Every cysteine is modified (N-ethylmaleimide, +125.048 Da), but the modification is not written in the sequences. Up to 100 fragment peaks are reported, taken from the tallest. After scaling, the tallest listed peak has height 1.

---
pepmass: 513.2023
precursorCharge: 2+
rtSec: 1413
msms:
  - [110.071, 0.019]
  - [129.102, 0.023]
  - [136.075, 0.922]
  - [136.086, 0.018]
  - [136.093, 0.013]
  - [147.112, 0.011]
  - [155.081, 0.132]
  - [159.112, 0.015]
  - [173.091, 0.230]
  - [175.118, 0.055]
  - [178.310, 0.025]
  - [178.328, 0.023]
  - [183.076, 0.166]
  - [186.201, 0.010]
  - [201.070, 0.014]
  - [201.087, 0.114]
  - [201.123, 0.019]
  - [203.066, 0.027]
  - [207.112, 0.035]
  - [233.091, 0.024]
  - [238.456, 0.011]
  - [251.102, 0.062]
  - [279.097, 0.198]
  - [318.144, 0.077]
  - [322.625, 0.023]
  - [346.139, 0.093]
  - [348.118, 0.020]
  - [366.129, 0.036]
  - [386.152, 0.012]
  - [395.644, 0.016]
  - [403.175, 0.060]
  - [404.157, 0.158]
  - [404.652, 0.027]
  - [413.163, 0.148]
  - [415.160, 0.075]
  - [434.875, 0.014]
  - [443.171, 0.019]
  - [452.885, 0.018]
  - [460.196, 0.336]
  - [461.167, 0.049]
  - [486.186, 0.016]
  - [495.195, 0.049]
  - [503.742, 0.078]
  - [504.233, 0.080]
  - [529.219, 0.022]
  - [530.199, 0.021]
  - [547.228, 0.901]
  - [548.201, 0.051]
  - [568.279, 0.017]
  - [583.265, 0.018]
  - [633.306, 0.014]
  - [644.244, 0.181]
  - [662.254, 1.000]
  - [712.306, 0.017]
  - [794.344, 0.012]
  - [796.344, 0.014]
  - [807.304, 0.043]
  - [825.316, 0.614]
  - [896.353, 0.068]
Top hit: EAYDSGCR
Match confidence: 99%
Modified residues: only the fixed ones; Calculated monoisotopic mass: 1024.3920 Da; Error: -1.9 ppm; Intensity explained: 86%; Bonds covered: 7 of 7; Order not fixed by the main ion series: none
Peak labels: Imm-Y (136.075); a2 (173.091); y1 (175.118); b2-H2O (183.076); b2 (201.087); int. DS (203.066); int. YD-CO (251.102); int. YD (279.097); y5-H2O^2+ (322.625); b3-H2O (346.139); int. YDS-H2O (348.118); int. YDS (366.129); y2-NH3 (386.152); y2 (403.175); y6-H2O^2+ (404.157); y6-NH3^2+ (404.652); y6^2+ (413.163); y3-NH3 (443.171); y3 (460.196); b4-H2O (461.167); y4-H2O (529.219); y4-NH3 (530.199); y4 (547.228); b5-H2O (548.201); y5-H2O (644.244); y5 (662.254); y6-H2O (807.304); y6 (825.316); y7 (896.353)

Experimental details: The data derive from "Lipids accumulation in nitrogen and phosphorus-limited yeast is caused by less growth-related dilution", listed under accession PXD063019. The study covers Yarrowia lipolytica and Rhodotorula toruloides. Conditions of this sample: strain: IFO0880; material: cells; method: label-free data-dependent acquisition, Orbitrap Fusion Lumos. Proteins were proteolysed with trypsin. Fragmentation used: HCD.